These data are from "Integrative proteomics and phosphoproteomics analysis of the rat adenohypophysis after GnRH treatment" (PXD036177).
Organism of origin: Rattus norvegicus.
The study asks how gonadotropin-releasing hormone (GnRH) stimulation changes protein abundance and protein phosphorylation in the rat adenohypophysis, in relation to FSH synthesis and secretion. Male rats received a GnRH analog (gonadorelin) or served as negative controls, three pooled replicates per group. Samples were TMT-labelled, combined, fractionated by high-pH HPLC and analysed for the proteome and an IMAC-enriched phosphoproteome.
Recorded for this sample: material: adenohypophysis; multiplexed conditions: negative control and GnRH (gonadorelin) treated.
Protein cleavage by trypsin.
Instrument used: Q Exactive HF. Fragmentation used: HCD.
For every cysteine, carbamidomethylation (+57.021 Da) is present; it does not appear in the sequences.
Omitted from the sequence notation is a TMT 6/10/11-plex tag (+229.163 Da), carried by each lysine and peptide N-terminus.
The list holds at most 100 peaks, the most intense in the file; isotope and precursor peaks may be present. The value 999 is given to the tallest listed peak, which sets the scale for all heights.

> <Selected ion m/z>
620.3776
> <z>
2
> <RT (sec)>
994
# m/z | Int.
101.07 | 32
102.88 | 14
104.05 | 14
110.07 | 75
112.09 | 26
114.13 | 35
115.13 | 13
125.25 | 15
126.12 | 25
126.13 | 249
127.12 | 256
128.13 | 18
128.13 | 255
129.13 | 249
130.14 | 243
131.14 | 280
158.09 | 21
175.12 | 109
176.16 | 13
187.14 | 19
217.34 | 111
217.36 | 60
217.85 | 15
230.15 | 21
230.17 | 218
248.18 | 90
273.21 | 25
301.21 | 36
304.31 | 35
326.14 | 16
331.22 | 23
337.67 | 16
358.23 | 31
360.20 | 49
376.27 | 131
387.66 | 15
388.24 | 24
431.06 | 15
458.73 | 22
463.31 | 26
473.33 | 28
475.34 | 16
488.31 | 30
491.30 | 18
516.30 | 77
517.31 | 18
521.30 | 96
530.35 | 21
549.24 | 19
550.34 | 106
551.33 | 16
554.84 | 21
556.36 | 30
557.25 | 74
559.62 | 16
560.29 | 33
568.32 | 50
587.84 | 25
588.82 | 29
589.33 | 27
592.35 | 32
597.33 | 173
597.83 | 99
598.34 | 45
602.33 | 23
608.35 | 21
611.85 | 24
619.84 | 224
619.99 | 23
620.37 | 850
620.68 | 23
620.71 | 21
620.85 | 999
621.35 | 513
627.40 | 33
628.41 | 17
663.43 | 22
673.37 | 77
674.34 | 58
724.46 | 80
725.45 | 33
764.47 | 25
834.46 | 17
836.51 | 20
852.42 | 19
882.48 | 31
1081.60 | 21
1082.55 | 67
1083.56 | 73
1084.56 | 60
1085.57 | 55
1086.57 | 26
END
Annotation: 376.27 is y1; 473.33 is y2; 530.35 is y3; 627.40 is y4; 724.46 is y5; 331.22 is b1; 388.24 is b2; 516.30 is b3; 488.31 is a3; 611.85 is prec-NH3++; 101.07 is imm. Q; 230.17 is tag ion; 126.12 is tag reporter; 126.13 is tag reporter; 127.12 is tag reporter; 128.13 is tag reporter; 128.13 is tag reporter; 129.13 is tag reporter; 130.14 is tag reporter; 131.14 is tag reporter; 517.31 is b3 13C
Proposed sequence: TGQPPGPK [near certain]
Mods: only the fixed ones
Matched intensity: 31%
Bonds covered: 7 of 7
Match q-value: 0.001
Observed mass: 1238.741 Da
Order taken from the database: none